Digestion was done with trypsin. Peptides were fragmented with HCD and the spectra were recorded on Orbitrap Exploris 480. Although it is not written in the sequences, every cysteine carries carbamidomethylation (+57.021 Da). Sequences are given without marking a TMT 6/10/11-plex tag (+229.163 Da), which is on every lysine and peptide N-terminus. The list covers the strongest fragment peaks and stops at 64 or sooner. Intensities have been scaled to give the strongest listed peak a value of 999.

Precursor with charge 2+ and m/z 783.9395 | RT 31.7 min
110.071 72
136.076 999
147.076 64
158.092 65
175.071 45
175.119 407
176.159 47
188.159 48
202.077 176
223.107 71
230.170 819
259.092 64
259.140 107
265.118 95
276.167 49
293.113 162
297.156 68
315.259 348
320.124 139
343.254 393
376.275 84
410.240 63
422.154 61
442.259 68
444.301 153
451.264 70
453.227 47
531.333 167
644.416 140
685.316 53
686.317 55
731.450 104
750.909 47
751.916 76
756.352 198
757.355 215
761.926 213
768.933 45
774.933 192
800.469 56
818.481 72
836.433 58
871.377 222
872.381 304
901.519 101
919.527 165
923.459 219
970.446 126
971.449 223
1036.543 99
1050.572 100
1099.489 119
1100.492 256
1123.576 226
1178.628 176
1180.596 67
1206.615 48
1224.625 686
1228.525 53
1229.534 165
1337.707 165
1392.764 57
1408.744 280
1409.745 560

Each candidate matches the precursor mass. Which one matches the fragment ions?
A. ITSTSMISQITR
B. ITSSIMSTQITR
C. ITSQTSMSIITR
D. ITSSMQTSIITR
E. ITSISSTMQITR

It is E, ITSISSTMQITR.

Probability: 99%
Matched peaks:
- y1-NH3, 158.092
- y1, 175.119
- cleaved tag, 230.170
- y2-NH3, 259.140
- y2, 276.167
- a1, 315.259
- b1, 343.254
- b2, 444.301
- y8-H2O++, 453.227
- b3, 531.333
- b4, 644.416
- b5, 731.450
- precursor-H2O++, 774.933
- b6-H2O, 800.469
- b6, 818.481
- y7, 836.433
- b7-H2O, 901.519
- b7, 919.527
- y8, 923.459
- y9, 1036.543
- b8, 1050.572
- y10, 1123.576
- b9, 1178.628
- y11-H2O, 1206.615
- y11, 1224.625
- b11, 1392.764